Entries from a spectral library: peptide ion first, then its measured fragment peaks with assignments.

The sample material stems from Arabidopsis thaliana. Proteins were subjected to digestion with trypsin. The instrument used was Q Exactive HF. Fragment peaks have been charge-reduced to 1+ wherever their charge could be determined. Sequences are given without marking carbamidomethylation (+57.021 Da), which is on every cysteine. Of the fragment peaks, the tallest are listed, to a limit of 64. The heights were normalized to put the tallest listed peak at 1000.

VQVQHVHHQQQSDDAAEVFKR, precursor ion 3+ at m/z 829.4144
BEGIN PEAKS
(175.119;19) <y1>
(211.108;11) <b2-NH3>
(228.134;58) <b2>
(327.202;14) <b3>
(549.349;12) <y4>
(592.320;16) <b5>
(691.387;23) <b6>
(749.429;12) <y6>
(790.719;15)
(817.738;12)
(818.062;11)
(820.473;25) <y7>
(935.495;28) <y8>
(965.508;19) <b8>
(1050.520;19) <y9>
(1093.565;30) <b9>
(1130.060;48) <y19²⁺>
(1137.553;35) <y10>
(1221.625;34) <b10>
(1265.609;14) <y11>
(1349.681;37) <b11>
(1393.666;18) <y12>
(1503.716;15) <y13-H2O>
(1521.726;12) <y13>
(1551.741;23) <b13>
(1666.767;29) <b14>
(1737.803;12) <b15>
(1795.849;63) <y15>
(1894.915;38) <y16>
(1937.890;14) <b17>
(2031.970;90) <y17>
(2142.013;11) <y18-H2O>
(2143.011;41) <y18-NH3>
(2160.035;36) <y18>
(2259.095;126) <y19>
(2370.126;22) <y20-NH3>
(2387.148;33) <y20>
(2452.197;11)
(2468.203;148)
(2486.229;1000) <precursor>
END PEAKS
Certainty: secure, 99%

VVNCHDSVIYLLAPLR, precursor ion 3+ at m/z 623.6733
BEGIN PEAKS
(129.103;40)
(136.076;526) <imm. Y>
(147.113;38)
(157.134;333) <LA-CO internal>
(171.149;73) <a2>
(175.119;187) <y1>
(183.149;31) <PL-CO internal>
(185.129;304) <LA internal>
(187.144;60)
(199.180;55) <LL-CO internal>
(211.144;50) <PL internal>
(215.139;52)
(227.175;42) <LL internal>
(249.160;116) <IY-CO internal>
(256.165;322)
(277.154;99) <IY internal>
(301.161;31)
(317.218;49)
(341.254;31)
(368.230;93) <y3-NH3>
(369.251;38)
(385.256;333) <y3>
(403.706;43)
(430.303;42)
(432.201;36)
(439.266;38) <y4-NH3>
(446.234;66)
(456.292;659) <y4>
(490.231;31)
(503.238;34)
(569.377;1000) <y5>
(580.288;35)
(601.273;32)
(682.461;425) <y6>
(713.267;38)
(725.309;38) <b6>
(736.394;32)
(794.327;51) <b7-H2O>
(800.255;35)
(806.423;184)
(807.452;36)
(812.335;168) <b7>
(837.363;30)
(845.526;429) <y7>
(877.481;477)
(883.401;49)
(883.409;125) <a8>
(893.391;186) <b8-H2O>
(911.402;456) <b8>
(918.507;37)
(925.420;48)
(958.611;56) <y8>
(989.413;49)
(990.570;153)
(996.490;39) <a9>
(1020.533;31)
(1024.487;557) <b9>
(1061.602;228)
(1088.475;34)
(1088.484;53)
(1147.543;107)
(1187.547;318) <b10>
(1300.626;54) <b11>
(1483.757;35)
END PEAKS
Certainty: secure, 99%

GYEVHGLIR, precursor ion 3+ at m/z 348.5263
BEGIN PEAKS
(74.061;56)
(84.045;29) <imm. E-H2O>
(86.097;165) <imm. L/I>
(87.056;25)
(110.072;119) <imm. H>
(120.081;164)
(127.087;45)
(129.102;40)
(130.065;43)
(136.076;327) <imm. Y>
(147.113;25)
(152.070;31)
(159.092;50)
(159.113;158)
(166.061;31)
(169.133;69)
(170.060;61)
(171.113;29)
(173.128;42)
(175.119;101) <y1>
(186.124;44)
(187.108;33)
(193.097;320) <a2>
(201.088;31)
(201.123;65)
(233.165;35)
(251.150;57)
(304.161;45)
(313.843;35)
(319.173;26)
(337.177;53)
(372.205;28)
(435.201;67)
(458.309;175) <y4>
(467.225;51)
(509.273;26)
(544.292;28)
(548.283;29)
(580.309;92)
(583.355;40)
(595.367;404) <y5>
(678.321;72)
(694.438;76) <y6>
(717.367;187)
(744.411;167)
(798.310;56)
(805.467;258) <y7-H2O>
(821.452;30)
(823.474;116) <y7>
(828.331;62)
(830.452;148)
(840.325;80)
(843.474;47)
(858.338;176)
(888.338;39)
(897.377;26)
(940.529;248)
(957.409;46)
(984.417;65)
(986.540;53) <y8>
(996.419;40)
(1014.431;413)
(1026.430;158)
(1044.440;1000)
END PEAKS
Certainty: secure, 99%